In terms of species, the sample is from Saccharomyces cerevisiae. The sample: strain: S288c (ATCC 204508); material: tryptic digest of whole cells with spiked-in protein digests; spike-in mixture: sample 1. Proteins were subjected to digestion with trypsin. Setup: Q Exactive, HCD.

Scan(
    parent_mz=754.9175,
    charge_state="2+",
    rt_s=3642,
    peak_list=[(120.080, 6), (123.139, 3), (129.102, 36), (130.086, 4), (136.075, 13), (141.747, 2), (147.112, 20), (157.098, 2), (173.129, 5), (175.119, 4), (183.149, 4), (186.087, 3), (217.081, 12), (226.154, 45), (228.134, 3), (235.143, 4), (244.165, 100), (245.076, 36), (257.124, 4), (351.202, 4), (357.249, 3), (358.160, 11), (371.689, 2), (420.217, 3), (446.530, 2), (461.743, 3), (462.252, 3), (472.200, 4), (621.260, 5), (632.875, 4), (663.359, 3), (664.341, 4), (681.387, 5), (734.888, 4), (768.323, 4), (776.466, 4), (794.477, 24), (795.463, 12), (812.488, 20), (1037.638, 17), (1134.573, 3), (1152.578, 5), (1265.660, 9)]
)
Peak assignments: 147.11 = y1 +K, 244.17 = y2 +P, 357.25 = y3 +I, 812.49 = y8, 1037.64 = y10 +PK, 632.88 = y12²⁺ +LN, 245.08 = b2 +DE, 358.16 = b3 +L, 472.20 = b4 +N, 1152.58 = b11, 1265.66 = b12 +I, 129.10 = y1-H2O, 130.09 = y1-NH3, 226.15 = y2-H2O, 794.48 = y8-H2O, 795.46 = y8-NH3, 1134.57 = b11-H2O, 217.08 = a2, 228.13 = int LN
Proposed sequence: DELNPKPASLSIPK
Certainty: firm
Other candidates: none found
Chemical formula: C67H113N17O22; Monoisotopic mass: 1507.8246 Da; Intensity explained: 79%; Bonds covered: 7 of 13; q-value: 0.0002; Protein: ADP-ribosylation factor guanine nucleotide-exchange factor SEC7 (SEC7, P11075); Protein positions: 1781-1794; Order not shown by the fragments: D1-E2, P5-K6, P7-S11